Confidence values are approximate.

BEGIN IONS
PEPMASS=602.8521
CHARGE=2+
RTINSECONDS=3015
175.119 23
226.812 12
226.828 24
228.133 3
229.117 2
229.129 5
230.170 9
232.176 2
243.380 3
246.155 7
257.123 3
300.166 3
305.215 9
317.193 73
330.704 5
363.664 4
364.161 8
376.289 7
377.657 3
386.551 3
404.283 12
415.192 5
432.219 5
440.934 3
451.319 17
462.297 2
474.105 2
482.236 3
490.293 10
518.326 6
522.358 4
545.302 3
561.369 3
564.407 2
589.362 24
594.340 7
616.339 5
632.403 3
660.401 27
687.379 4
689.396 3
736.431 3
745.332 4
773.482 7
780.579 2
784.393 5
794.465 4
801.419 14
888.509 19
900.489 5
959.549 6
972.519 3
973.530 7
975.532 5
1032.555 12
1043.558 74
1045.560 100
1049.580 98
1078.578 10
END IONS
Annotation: 175.119 (y1), 246.155 (y2), 317.193 (y3), 432.219 (y4), 545.302 (y5), 616.339 (y6), 687.379 (y7), 801.419 (y8), 404.283 (b1), 518.326 (b2), 589.362 (b3), 660.401 (b4), 773.482 (b5), 888.509 (b6), 959.549 (b7), 229.129 (y2-NH3), 300.166 (y3-NH3), 415.192 (y4-NH3), 784.393 (y8-NH3), 376.289 (a1), 561.369 (a3), 632.403 (a4), 594.340 (precursor-NH3^2), 257.123 (int NAA), 305.215 (cleaved tag)
ID: [+304.2071]-VNAALDAAR
Confidence in the match: 99%
Mods: a TMTpro tag on the N-terminus; Elemental formula: C45[13C]7H90N14[15N]2O16; Theoretical neutral mass: 1203.6896 Da; Precursor mass error: +0.0 ppm; Intensity explained: 39%; Bonds covered: 8 of 8; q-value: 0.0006; Neutral mass: 1203.690 Da; Residues whose order the peaks leave open: none

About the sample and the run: Enzymatic digestion was performed using trypsin. MS/MS acquired on Orbitrap Fusion Lumos.